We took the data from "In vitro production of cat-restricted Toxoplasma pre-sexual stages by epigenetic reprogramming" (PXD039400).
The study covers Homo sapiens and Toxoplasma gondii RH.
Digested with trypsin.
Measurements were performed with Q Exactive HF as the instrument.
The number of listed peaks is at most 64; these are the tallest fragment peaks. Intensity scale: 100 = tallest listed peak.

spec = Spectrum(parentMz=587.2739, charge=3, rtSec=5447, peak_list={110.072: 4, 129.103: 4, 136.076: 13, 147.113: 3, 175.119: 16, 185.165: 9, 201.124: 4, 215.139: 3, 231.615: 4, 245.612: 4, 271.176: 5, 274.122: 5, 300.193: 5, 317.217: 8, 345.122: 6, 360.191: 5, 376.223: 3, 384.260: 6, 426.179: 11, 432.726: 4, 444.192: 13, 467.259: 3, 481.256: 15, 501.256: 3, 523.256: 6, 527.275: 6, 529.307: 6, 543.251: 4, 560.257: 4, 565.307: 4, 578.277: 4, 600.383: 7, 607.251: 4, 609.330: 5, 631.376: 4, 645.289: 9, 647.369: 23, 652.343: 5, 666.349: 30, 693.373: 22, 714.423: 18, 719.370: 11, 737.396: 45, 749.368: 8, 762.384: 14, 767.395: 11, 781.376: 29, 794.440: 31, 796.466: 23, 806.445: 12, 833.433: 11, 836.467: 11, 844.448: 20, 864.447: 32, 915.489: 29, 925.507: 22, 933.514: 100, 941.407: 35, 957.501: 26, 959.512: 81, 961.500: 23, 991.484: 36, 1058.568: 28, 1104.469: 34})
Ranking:
1. VIPC(cam)SVYC(cam)N(deam)GEYGLK (confidence 0.99)
Modifications: carbamidomethylation on C4, carbamidomethylation on C8 and deamidation on N9
Chemical formula: C77H118N18O25S2
Calculated mass: 1758.7957 Da
Share of listed intensity explained: 18%
Bond coverage: 7 of 14
From protein: L-lactate dehydrogenase (BN1205_023290, A0A0F7UY31)
Peak annotations:
129.103  y1-H2O
136.076  imm(Y)
147.113  y1
185.165  a2
300.193  y3-NH3
317.217  y3
609.330  y5
666.349  y6
781.376  y7
941.407  y8
1104.469  y9